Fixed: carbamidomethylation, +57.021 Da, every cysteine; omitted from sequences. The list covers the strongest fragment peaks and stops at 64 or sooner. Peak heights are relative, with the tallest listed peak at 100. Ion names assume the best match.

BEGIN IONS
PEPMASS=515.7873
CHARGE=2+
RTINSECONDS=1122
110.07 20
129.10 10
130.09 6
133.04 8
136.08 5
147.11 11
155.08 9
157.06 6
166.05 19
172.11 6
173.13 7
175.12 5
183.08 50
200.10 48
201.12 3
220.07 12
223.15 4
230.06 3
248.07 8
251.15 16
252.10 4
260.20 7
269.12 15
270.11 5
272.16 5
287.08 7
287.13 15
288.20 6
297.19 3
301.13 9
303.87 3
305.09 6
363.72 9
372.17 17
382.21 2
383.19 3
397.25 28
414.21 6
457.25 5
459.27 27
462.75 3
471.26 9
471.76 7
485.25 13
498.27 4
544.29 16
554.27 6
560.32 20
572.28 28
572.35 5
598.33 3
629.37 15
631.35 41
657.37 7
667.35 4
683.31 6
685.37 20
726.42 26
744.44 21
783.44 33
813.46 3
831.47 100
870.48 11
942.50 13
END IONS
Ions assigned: 147.11 -> y1 +K, 260.20 -> y2 +L, 397.25 -> y3 +H, 560.32 -> y4 +Y, 631.35 -> y5 +A, 744.44 -> y6 +I, 831.47 -> y7 +S, 200.10 -> b2 +AQ, 287.13 -> b3 +S, 129.10 -> y1-18, 130.09 -> y1-17, 813.46 -> y7-18, 942.50 -> y8-17, 471.76 -> y8-17(2+), 183.08 -> b2-17, 269.12 -> b3-18, 270.11 -> b3-17, 382.21 -> b4-18, 383.19 -> b4-17, 172.11 -> a2, 173.13 -> internal-SI-28, 201.12 -> internal-SI, 223.15 -> internal-HL-28, 251.15 -> internal-HL, 272.16 -> internal-SIA, 301.13 -> internal-YH, 372.17 -> internal-AYH, 414.21 -> internal-YHL, 485.25 -> internal-IAYH, 110.07 -> Imm-H, 136.08 -> Imm-Y
Peptide call: AQSIAYHLK [99%]
Modifications: none | Precursor mass error: -0.7 ppm | Bonds covered: 7 of 8 | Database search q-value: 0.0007 | Protein match: SPARC-like protein 1 (SPARCL1, Q14515) | Protein's organism: Homo sapiens | Observed mass: 1029.560 Da | Stretches of unproven order: A1-Q2
Likely also present: CSGPGLGAGVR/2 at m/z 515.76, with 175.12 -> y1, 248.07 -> b2, 305.09 -> b3, 459.27 -> y5, 572.35 -> y6, 629.37 -> y7, 726.42 -> y8, 783.44 -> y9, 870.48 -> y10

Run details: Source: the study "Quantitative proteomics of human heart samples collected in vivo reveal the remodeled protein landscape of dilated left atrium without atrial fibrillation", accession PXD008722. Species: Homo sapiens. Sample conditions: material: right atrium biopsy; clinical group: mitral valve regurgitation; fraction: 12. The proteins had been digested by trypsin. Instrument: Q Exactive, HCD.